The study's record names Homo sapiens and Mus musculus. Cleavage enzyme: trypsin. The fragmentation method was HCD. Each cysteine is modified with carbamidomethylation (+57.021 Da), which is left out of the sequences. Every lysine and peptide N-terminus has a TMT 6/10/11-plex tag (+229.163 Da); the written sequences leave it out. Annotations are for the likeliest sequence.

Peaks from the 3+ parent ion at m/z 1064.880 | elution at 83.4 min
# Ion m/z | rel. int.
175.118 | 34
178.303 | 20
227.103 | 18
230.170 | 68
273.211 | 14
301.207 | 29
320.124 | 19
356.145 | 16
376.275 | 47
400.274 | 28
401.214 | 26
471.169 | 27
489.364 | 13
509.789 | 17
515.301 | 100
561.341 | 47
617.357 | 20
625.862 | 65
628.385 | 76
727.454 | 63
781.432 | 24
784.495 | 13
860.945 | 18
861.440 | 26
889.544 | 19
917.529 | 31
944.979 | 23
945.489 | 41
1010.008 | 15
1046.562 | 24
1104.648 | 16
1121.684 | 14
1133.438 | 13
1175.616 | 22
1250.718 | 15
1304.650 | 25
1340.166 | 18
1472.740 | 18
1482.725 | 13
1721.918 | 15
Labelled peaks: 175.12 is y1 +R, 401.21 is y3 +PE, 1121.68 is y9, 561.34 is y9++, 1250.72 is y10 +E, 625.86 is y10++, 860.95 is y14++, 301.21 is b1 +A, 400.27 is b2 +V, 515.30 is b3 +D, 628.39 is b4 +L, 727.45 is b5 +V, 917.53 is b6 +W[Trp->Kynurenin], 1046.56 is b7 +E, 1175.62 is b8 +E, 1304.65 is b9 +E, 1472.74 is b11 +PA, 781.43 is y6-NH3, 1104.65 is y9-NH3, 273.21 is a1, 227.10 is EP internal, 320.12 is W[Trp->Kynurenin]E internal, 356.15 is EEP internal, 471.17 is PEED internal, 230.17 is tag ion, 861.44 is y14++ iso1
Possible sequences:
  AVDLVW[Trp->Kynurenin]EEEPAPEEDEPLLLQRPER, 90%
Calculated mass: 3191.6189 Da
Explained intensity: 75%
Bond coverage: 14 of 24
Protein match: U3 small nucleolar RNA-associated protein 14 homolog A (Utp14a, Q640M1)
Protein's organism: Mus musculus
Observed mass: 3191.618 Da